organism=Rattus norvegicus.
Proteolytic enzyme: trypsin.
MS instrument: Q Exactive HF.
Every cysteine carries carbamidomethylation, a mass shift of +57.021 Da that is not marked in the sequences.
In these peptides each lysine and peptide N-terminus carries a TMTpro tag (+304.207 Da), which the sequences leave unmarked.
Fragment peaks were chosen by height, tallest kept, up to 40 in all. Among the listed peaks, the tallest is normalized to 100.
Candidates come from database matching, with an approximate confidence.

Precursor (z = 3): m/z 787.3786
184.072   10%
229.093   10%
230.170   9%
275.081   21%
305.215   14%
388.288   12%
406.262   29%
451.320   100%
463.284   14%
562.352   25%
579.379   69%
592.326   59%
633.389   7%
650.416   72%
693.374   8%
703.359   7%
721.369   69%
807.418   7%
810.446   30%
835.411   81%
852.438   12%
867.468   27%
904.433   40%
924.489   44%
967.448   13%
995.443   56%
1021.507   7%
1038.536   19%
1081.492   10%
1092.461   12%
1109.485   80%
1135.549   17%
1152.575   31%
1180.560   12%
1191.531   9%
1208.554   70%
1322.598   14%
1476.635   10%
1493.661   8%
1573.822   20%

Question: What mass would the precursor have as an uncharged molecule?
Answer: Evaluating 3 × (m/z − 1.00728) gives 2359.114 Da.

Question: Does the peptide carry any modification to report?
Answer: No, none.

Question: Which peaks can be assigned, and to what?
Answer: 451.320 = y1; 579.379 = y2; 650.416 = y3; 810.446 = y4; 867.468 = y5; 924.489 = y6; 1038.536 = y7; 1152.575 = y8; 406.262 = b1; 463.284 = b2; 592.326 = b3; 721.369 = b4; 835.411 = b5; 995.443 = b6; 1109.485 = b7; 1208.554 = b8; 1322.598 = b9; 1493.661 = b11; 562.352 = y2-NH3; 633.389 = y3-NH3; 1021.507 = y7-NH3; 1135.549 = y8-NH3; 703.359 = b4-H2O; 1092.461 = b7-NH3; 1191.531 = b8-NH3; 1476.635 = b11-NH3; 693.374 = a4; 807.418 = a5; 967.448 = a6; 1081.492 = a7; 1180.560 = parent^2; 229.093 = internal NN; 275.081 = internal NC; 305.215 = intact tag

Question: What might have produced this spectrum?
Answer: TGEENCNVNNGGCAQK (prob. 99%)

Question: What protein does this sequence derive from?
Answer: Low-density lipoprotein receptor-related protein 4 (Lrp4, Q9QYP1), residues 353 to 368.